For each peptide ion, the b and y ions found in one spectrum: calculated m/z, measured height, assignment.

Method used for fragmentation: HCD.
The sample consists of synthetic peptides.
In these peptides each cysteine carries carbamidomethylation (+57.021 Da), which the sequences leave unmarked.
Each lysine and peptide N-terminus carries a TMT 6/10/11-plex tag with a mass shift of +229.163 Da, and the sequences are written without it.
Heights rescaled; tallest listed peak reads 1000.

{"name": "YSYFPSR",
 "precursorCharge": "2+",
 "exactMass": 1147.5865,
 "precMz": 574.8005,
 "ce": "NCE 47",
 "x": [175.119,262.151,359.204,393.234,480.266,506.272,643.329,669.336,756.367,790.397],
 "i": [750,30,340,410,1000,100,570,60,120,130],
 "label": ["y1","y2","y3","b1","b2","y4","b3","y5","y6","b4"]}

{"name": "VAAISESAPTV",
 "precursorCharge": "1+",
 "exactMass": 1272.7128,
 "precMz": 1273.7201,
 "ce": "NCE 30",
 "x": [219.134,316.187,329.239,387.224,400.276,471.313,584.397,671.429,800.472,887.504,958.541,1055.593,1156.641],
 "i": [20,200,360,30,420,1000,810,340,500,810,560,20,40],
 "label": ["y2","y3","b1","y4","b2","b3","b4","b5","b6","b7","b8","b9","b10"]}

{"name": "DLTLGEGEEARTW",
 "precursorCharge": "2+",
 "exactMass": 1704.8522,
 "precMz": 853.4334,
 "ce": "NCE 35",
 "x": [205.097,306.145,345.197,458.281,462.246,533.283,559.329,662.326,672.413,700.865,729.434,751.388,791.368,848.390,858.477,915.498,977.432,1034.454,1044.541,1147.538,1173.584,1244.621,1248.585,1361.670],
 "i": [120,230,1000,370,50,500,470,190,250,220,160,80,20,290,240,90,40,190,140,110,130,40,130,220],
 "label": ["y1","y2","b1","b2","y3","y4","b3","y5","b4","b11 2+","b5","b12 2+","y6","y7","b6","b7","y8","y9","b8","y10","b9","b10","y11","y12"]}

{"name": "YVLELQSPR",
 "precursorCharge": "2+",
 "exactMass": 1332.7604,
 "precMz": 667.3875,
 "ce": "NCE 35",
 "x": [175.119,272.172,359.204,393.234,487.262,492.302,600.346,605.386,729.389,734.429,842.473,847.513,941.541,975.571,1062.603],
 "i": [190,280,150,760,110,490,540,390,200,1000,360,360,390,220,150],
 "label": ["y1","y2","y3","b1","y4","b2","y5","b3","y6","b4","y7","b5","y8","b6","b7"]}

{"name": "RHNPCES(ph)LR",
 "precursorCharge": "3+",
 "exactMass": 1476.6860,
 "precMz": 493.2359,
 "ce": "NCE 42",
 "x": [175.119,262.169,288.203,319.190,367.717,386.271,447.732,512.253,523.330,637.373],
 "i": [1000,110,410,190,140,260,260,320,160,130],
 "label": ["y1","b2 2+","y2","b3 2+","b4 2+","b1","b5 2+","b6 2+","b2","b3"]}

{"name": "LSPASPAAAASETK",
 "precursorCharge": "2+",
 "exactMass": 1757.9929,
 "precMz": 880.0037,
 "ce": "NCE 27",
 "x": [343.254,376.276,430.286,477.323,537.803,581.319,598.376,606.366,665.364,685.408,693.398,708.880,764.435,835.472,853.498,906.509,924.535,977.547,995.572,1066.609,1074.599,1161.631,1282.684,1329.721,1383.732,1416.753],
 "i": [560,150,1000,290,50,40,180,80,180,520,180,150,200,180,100,100,120,50,100,90,510,150,100,370,30,200],
 "label": ["b1","y1","b2","y2","y9 2+","y10 2+","b4","y3","y12 2+","b5","y4","y13 2+","y5","y6","b7","y7","b8","y8","b9","b10","y9","y10","b12","y12","b13","y13"]}

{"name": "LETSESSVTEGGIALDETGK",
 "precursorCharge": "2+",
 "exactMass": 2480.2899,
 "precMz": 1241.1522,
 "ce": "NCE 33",
 "x": [343.254,376.276,433.297,472.297,534.345,573.345,660.377,663.387,778.414,789.419,876.451,891.498,962.536,963.483,1062.552,1075.620,1132.641,1163.599,1189.663,1292.642,1318.705,1349.663,1406.685,1419.753,1519.769,1590.806],
 "i": [250,310,430,530,530,250,290,1000,490,480,290,290,610,500,510,140,160,290,660,290,250,130,230,440,360,150],
 "label": ["b1","y1","y2","b2","y3","b3","b4","y4","y5","b5","b6","y6","y7","b7","b8","y8","y9","b9","y10","b10","y11","b11","b12","y12","b13","b14"]}

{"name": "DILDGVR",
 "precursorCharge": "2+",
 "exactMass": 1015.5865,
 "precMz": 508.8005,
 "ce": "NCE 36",
 "x": [175.119,331.209,345.197,446.236,458.281,559.320,571.365,672.404,686.392,743.414,842.482],
 "i": [390,1000,220,20,180,40,150,230,670,410,80],
 "label": ["y1","y3","b1","y4","b2","y5","b3","y6","b4","b5","b6"]}

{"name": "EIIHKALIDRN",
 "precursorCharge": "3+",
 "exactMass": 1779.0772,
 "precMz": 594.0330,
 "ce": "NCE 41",
 "x": [133.061,289.162,359.213,361.724,404.189,472.297,517.273,529.830,540.352,575.871,585.381,598.359,630.357,632.413,654.901,688.955,701.394,711.443,722.440,746.469,1058.652,1195.711],
 "i": [130,780,1000,210,60,840,90,120,480,510,820,220,110,370,200,170,200,140,240,650,60,60],
 "label": ["y1","y2","b1","b4 2+","y3","b2","y4","y7 2+","b5 2+","b6 2+","b3","y8 2+","y5","b7 2+","y9 2+","b8 2+","y6","y10 2+","b4","b9 2+","y7","y8"]}

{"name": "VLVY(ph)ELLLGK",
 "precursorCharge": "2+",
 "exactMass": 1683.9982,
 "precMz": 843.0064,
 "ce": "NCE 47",
 "x": [329.239,376.276,433.297,442.323,541.391,546.381,659.465,772.549,784.421,901.592,913.463,1026.547,1139.631],
 "i": [1000,300,430,780,360,200,100,40,140,20,170,60,20],
 "label": ["b1","y1","y2","b2","b3","y3","y4","y5","b4","y6","b5","b6","b7"]}

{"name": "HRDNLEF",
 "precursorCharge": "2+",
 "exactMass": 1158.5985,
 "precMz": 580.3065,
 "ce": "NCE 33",
 "x": [166.086,295.129,367.229,376.704,433.246,497.767,523.330,638.357,793.384,865.484,994.527],
 "i": [100,30,50,180,170,1000,20,80,50,20,30],
 "label": ["y1","y2","b1","b4 2+","b5 2+","b6 2+","b2","b3","y6","b5","b6"]}

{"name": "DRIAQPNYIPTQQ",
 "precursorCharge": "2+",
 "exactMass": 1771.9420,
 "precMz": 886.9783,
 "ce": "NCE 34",
 "x": [147.076,275.135,345.197,376.183,455.769,473.235,501.298,512.790,586.320,594.322,614.382,650.864,685.419,699.391,749.914,813.478,910.531,1024.574,1187.637,1300.721],
 "i": [180,240,70,140,60,620,90,1000,70,770,20,250,80,20,20,190,10,210,270,180],
 "label": ["y1","y2","b1","y3","b6 2+","y4","b2","b7 2+","y5","b8 2+","b3","b9 2+","b4","b10 2+","b11 2+","b5","b6","b7","b8","b9"]}